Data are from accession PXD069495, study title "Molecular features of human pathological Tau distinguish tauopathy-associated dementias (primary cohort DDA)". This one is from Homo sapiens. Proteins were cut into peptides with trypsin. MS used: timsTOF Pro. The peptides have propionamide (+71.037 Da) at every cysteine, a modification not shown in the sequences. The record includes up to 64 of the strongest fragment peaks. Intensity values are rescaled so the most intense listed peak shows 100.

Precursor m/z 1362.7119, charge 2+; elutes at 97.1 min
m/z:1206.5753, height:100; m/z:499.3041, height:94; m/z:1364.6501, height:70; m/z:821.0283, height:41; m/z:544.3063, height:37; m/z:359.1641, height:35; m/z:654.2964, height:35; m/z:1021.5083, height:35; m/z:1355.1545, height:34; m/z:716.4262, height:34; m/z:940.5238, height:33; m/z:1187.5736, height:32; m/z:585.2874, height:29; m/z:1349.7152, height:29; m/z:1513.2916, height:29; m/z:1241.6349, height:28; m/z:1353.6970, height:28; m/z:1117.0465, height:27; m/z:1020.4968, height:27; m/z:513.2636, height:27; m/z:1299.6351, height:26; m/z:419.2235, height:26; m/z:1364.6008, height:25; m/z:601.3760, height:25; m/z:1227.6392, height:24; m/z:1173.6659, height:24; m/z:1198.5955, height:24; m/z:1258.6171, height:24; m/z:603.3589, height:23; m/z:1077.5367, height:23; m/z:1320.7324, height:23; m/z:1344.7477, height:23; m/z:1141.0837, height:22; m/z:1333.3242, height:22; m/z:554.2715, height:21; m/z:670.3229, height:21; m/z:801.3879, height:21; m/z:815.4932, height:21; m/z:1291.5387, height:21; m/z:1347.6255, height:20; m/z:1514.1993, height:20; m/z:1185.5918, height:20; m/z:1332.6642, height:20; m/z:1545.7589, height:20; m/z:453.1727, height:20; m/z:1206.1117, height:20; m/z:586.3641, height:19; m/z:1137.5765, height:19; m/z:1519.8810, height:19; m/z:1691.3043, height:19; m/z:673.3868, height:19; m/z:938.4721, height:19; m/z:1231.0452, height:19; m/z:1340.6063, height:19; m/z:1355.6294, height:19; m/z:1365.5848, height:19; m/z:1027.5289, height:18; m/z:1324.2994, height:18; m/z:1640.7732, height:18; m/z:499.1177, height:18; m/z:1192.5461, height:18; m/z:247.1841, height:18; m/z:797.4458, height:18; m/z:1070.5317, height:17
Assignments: 499.3041 -> y_5; 940.5238 -> y_10; 673.3868 -> b_6; 1020.4968 -> b_9 +M(ox)EA; 1077.5367 -> b_10 +G; 1206.5753 -> b_11 +E; 1353.6970 -> precursor-18^2+
Call: AIVFEIM(ox)EAGEPTGPILGAEALPGGLR
Estimated confidence: 60%